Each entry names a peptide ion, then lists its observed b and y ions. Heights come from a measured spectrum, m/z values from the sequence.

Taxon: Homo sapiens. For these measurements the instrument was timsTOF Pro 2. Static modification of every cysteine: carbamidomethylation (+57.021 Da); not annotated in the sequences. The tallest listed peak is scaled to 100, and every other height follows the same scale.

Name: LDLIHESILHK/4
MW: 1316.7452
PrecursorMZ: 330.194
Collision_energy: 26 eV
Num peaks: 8
229.118 79 b2
284.172 69 y2
397.256 73 y3
432.240 100 y7²⁺
510.340 63 y4
597.372 49 y5
726.414 25 y6
863.473 54 y7

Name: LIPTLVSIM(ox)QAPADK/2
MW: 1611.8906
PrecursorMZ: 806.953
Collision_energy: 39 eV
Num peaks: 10
333.177 47 y3
538.360 55 b5
637.428 100 b6
724.460 25 b7
776.361 39 y7
837.544 54 b8
976.477 56 y9
1075.545 61 y10
1188.629 53 y11
1289.677 36 y12

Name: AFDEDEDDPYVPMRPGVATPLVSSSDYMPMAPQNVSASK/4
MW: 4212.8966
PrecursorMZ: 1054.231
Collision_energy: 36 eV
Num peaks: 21
234.145 90 y2
305.182 90 y3
334.140 81 b3
392.214 93 y4
451.241 77 y9²⁺
565.287 100 y11²⁺
578.209 70 b5
605.325 73 y6
630.807 78 y12²⁺
822.279 86 b7
830.437 78 y8
840.846 34 b14²⁺
901.474 40 y9
937.306 75 b8
1053.460 69 b19²⁺
1055.003 61 y20²⁺
1129.567 61 y11
1208.062 81 b22²⁺
1260.608 75 y12
1296.490 53 b11
1396.124 73 b26²⁺

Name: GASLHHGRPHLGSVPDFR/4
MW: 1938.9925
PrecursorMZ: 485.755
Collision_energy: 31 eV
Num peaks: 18
302.154 43 b6²⁺
322.187 100 y2
437.214 27 y3
466.241 48 b5
525.771 56 b10²⁺
534.267 62 y4
582.313 45 b11²⁺
603.300 38 b6
610.823 53 b12²⁺
633.336 32 y5
640.847 52 y11²⁺
669.357 38 y12²⁺
720.367 35 y6
737.887 39 y13²⁺
752.400 20 b15²⁺
777.389 32 y7
806.416 66 y14²⁺
816.422 26 b8

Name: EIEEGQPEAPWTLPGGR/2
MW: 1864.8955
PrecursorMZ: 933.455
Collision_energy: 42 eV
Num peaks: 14
289.162 43 y3
386.215 100 y4
499.299 52 y5
501.219 55 b4
558.241 54 b5
600.346 30 y6
686.299 78 b6
783.352 40 b7
883.478 79 y8
912.395 54 b8
954.516 38 y9
983.432 58 b9
1180.611 37 y11
1480.695 25 b13

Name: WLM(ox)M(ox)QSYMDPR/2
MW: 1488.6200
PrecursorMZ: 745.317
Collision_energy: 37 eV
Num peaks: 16
272.172 100 y2
300.171 26 b2
387.199 19 y3
447.206 26 b3
518.239 44 y4
594.241 36 b4
681.302 51 y5
722.300 47 b5
768.334 51 y6
809.332 14 b6
896.393 64 y7
972.395 30 b7
1043.428 25 y8
1190.464 45 y9
1218.463 21 b9
1303.548 19 y10

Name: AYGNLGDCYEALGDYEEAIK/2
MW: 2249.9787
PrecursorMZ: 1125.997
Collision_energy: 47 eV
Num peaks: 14
331.234 43 y3
460.277 98 y4
519.256 81 b5
576.278 45 b6
589.319 100 y5
691.305 68 b7
752.383 59 y6
867.409 34 y7
924.431 80 y8
1014.399 40 b9
1037.515 68 y9
1108.552 63 y10
1143.441 44 b10
1327.562 37 b12

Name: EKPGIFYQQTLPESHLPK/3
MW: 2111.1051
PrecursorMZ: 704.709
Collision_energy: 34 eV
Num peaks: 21
244.166 60 y2
258.145 42 b2
355.198 26 b3
460.764 79 y8²⁺
482.250 50 b8²⁺
546.280 15 b9²⁺
581.341 18 y5
596.803 50 b10²⁺
639.346 23 y11²⁺
653.346 41 b11²⁺
672.372 25 b6
710.383 32 y6
794.412 28 y13²⁺
807.436 100 y7
835.435 10 b7
879.465 25 y15²⁺
920.520 33 y8
927.991 49 y16²⁺
1021.568 25 y9
1149.626 22 y10
1192.600 17 b10

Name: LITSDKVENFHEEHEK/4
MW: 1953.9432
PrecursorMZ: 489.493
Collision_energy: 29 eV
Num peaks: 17
276.155 72 y2
413.214 42 y3
443.748 65 b8²⁺
530.282 34 b5
535.239 86 y8²⁺
542.257 61 y4
599.760 81 y9²⁺
649.294 100 y10²⁺
671.299 54 y5
713.341 53 y11²⁺
770.855 55 y12²⁺
808.358 51 y6
814.371 61 y13²⁺
864.895 58 y14²⁺
921.437 23 y15²⁺
955.427 44 y7
1198.512 30 y9

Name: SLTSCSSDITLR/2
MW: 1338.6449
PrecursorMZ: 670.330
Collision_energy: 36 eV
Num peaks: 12
288.203 37 y2
302.171 79 b3
389.251 59 y3
502.335 41 y4
549.234 35 b5
617.362 31 y5
636.266 34 b6
704.394 47 y6
791.426 100 y7
951.456 43 y8
1038.488 46 y9
1139.536 32 y10

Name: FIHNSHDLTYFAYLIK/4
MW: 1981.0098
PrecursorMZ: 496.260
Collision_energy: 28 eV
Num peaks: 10
260.197 55 y2
373.281 100 y3
398.219 62 b3
426.193 71 b7²⁺
482.735 77 b8²⁺
533.259 91 b9²⁺
536.344 77 y4
607.381 57 y5
614.791 57 b10²⁺
851.379 28 b7